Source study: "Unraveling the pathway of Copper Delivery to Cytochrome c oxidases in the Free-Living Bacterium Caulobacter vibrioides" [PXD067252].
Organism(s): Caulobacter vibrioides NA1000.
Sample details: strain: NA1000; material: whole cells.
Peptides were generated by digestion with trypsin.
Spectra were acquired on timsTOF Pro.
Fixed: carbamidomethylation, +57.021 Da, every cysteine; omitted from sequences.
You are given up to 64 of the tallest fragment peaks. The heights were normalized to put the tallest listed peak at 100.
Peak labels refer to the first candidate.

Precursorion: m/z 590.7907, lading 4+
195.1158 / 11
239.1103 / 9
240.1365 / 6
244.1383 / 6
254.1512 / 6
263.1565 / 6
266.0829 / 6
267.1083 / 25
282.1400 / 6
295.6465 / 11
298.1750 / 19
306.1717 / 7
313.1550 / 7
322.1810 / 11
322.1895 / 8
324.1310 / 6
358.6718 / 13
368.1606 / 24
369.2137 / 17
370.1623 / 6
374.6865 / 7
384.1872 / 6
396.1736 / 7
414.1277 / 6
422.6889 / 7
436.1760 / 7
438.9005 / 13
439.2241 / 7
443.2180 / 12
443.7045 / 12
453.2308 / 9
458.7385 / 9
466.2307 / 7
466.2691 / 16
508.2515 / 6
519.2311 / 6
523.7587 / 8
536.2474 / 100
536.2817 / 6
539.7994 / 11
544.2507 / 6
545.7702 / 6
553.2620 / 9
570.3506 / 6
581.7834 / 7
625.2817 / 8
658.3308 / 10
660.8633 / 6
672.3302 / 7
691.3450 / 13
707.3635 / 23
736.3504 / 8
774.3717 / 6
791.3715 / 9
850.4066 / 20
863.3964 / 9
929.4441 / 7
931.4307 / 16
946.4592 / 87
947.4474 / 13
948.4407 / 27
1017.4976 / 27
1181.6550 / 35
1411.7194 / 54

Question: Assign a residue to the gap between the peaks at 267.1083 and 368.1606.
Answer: The separation is 101.0523, consistent with threonine (T) at residue mass 101.0477.

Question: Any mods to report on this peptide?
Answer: No, none to report.

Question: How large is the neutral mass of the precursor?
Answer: 2359.134 Da, calculated as (m/z − 1.00728) × 4.

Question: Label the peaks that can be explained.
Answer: 322.19 y2 +FR, 453.23 y3 +M, 295.65 y4^2 +H, 691.35 y5 +T, 946.46 y8 +PAS, 1017.50 y9 +A, 438.90 y12^3 +PSL, 1411.72 y13 +P, 267.11 b2 +HE, 368.16 b3 +T, 536.25 b5 +PA, 791.37 b8 +PTG, 523.76 b11^2 +ASP, 672.33 b14^2 +PSL, 929.44 y8-NH3, 358.67 b7-H2O^2, 931.43 b10-H2O, 239.11 a2, 508.25 a5, 240.14 int APA, 298.18 int PSL, 369.21 int PSLA, 466.27 int PPSLA, 625.28 int PASTHM

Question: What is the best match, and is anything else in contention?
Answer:
#1 HETPAPTGASPPSLAPASTHMFR: 99%